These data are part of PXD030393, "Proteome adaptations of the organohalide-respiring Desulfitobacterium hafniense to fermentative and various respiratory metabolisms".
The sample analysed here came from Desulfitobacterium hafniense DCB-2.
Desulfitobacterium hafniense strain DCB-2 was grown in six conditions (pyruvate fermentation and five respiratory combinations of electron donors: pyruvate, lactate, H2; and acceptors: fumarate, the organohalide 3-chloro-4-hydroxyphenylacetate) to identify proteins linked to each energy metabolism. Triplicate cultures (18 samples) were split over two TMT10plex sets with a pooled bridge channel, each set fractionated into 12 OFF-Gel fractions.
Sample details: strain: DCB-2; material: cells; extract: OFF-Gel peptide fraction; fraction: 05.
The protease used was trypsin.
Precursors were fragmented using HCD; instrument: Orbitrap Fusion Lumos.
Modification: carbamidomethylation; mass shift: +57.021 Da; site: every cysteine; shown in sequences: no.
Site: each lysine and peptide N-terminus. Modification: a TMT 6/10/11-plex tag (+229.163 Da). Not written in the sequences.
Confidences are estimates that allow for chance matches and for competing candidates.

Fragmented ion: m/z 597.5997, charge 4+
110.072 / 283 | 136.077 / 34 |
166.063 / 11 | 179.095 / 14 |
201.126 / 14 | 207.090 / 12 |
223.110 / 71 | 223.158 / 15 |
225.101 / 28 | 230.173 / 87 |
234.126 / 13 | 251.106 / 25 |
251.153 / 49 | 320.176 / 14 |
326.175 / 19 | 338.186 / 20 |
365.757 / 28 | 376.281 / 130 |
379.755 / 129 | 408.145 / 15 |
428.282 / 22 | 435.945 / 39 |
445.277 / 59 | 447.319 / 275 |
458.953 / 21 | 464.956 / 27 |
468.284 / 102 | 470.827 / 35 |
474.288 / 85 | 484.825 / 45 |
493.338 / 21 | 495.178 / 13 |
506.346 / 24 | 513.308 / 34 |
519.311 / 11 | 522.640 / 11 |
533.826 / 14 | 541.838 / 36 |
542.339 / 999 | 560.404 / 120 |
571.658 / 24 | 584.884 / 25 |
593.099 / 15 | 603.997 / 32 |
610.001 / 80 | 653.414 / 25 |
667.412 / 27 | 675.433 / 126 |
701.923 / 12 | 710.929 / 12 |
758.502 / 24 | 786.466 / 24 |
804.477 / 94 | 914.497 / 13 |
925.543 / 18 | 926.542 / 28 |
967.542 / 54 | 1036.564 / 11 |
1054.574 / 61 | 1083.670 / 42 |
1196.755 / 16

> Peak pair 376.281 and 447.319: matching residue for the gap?
For a gap of 71.038, the match is alanine (A), with residue mass 71.037.

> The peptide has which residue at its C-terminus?
Lysine, i.e. K.

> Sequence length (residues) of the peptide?
Residue count: 15.

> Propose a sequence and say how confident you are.
KGNPLDLHSYEDIAK
Assignment confidence: 99%

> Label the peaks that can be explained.
110.07 = imm. H | 136.08 = imm. Y | 207.09 = internal HS-H2O | 223.11 = internal SY-CO | 223.16 = internal LH-CO | 225.10 = internal HS | 230.17 = cleaved tag | 251.11 = internal SY | 251.15 = internal LH | 320.18 = internal LHS-H2O | 326.18 = internal PLD | 338.19 = internal LHS | 376.28 = y1+ | 379.76 = b3++ | 408.15 = internal YED | 428.28 = b4++ | 445.28 = b8+++ | 447.32 = y2+ | 474.29 = b9+++ | 484.83 = b5++ | 495.18 = internal SYED | 533.83 = b6-NH3++ | 542.34 = b6++ | 560.40 = y3+ | 571.66 = b11+++ | 593.10 = p-H2O++++ | 610.00 = b12+++ | 667.41 = b8++ | 675.43 = y4+ | 701.92 = b9-H2O++ | 710.93 = b9++ | 758.50 = b3+ | 786.47 = y5-H2O+ | 804.48 = y5+ | 914.50 = b12++ | 967.54 = y6+ | 1036.56 = y7-H2O+ | 1054.57 = y7+ | 1083.67 = b6+ | 1196.76 = b7+

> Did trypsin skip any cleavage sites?
1 missed, following K1.

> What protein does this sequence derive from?
Ectoine/hydroxyectoine ABC transporter solute-binding protein (Dhaf_0746, B8FW24), residues 140 to 154.

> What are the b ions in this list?
b3, b4, b5, b6, b7, b8, b9, b11 and b12.

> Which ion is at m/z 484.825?
Peak at m/z 484.825, assigned b5++: the first 5 residues (KGNPL), charge 2+.